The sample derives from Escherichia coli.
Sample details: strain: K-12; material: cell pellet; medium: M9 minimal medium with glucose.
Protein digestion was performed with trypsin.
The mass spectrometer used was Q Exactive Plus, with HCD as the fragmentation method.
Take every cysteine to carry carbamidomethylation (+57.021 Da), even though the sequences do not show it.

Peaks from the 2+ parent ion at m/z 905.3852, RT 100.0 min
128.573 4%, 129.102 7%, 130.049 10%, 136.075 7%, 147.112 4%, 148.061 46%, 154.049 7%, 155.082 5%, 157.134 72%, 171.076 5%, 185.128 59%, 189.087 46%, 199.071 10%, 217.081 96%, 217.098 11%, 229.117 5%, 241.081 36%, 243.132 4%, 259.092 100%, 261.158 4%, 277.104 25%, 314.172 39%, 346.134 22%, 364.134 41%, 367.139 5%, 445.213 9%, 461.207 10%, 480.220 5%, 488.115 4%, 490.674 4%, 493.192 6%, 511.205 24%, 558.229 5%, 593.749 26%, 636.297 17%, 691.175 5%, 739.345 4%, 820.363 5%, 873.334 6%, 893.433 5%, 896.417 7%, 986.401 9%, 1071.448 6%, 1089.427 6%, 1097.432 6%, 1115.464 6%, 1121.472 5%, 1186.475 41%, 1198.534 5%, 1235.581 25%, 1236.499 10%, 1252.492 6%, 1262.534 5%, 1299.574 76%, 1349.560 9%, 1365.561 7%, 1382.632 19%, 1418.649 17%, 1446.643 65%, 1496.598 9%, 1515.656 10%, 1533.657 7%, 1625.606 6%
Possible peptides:
1. ALEMIDM(ox)HGGDLFSEE	0.75
2. ALEM(ox)IDMHGGDLFSEE	0.25
The doubt is over which residue is modified.
Observed mass: 1808.756 Da
Matched peaks for the first candidate: y1-18 130.049, y1 148.061, a2 157.134, b2 185.128, internal SE-28 189.087, internal SE-18 199.071, internal SE 217.081, internal ID 229.117, internal LE 243.132, y2-18 259.092, internal LF 261.158, y2 277.104, b3 314.172, y3 364.134, internal HGGD 367.139, b4 445.213, y4-18 493.192, y4 511.205, b11^2 593.749, b7 820.363, b10 1071.448, b11 1186.475, b12-64 1235.581, y11 1252.492, b12 1299.574, y12 1365.561, a13 1418.649, b13 1446.643, y13 1496.598, b14-18 1515.656, b14 1533.657